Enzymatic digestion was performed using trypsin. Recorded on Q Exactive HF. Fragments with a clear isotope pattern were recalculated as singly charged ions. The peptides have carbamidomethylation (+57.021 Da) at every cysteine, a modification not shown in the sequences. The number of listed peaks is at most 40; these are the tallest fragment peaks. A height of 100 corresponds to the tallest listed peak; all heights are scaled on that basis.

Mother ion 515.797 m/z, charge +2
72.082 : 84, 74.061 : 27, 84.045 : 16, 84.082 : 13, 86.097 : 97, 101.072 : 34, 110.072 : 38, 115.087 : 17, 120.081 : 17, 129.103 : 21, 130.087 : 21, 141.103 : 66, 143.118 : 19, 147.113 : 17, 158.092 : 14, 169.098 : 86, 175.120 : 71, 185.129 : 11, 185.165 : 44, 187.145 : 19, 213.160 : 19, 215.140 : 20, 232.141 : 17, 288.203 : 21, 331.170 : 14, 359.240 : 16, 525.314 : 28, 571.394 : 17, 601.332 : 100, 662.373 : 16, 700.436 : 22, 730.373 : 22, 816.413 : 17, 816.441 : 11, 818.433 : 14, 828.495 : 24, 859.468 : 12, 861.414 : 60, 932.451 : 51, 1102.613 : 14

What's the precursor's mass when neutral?
(m/z − 1.00728) × 2 = 1029.579 Da.

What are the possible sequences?
* TTQELVALR (prob. 99%)

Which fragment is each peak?
175.120 [y(1) +R], 288.203 [y(2) +L], 359.240 [y(3) +A], 571.394 [y(5) +LV], 700.436 [y(6) +E], 828.495 [y(7) +Q], 158.092 [y(1)-NH3], 74.061 [a(1)], 72.082 [Imm-V], 84.045 [Imm-E-H2O], 86.097 [Imm-L/I], 101.072 [Imm-Q]

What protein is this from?
Alkyl hydroperoxide reductase AhpD (ahpD1, A0ABY3YU00), residues 35 to 43.

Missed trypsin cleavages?
None were missed.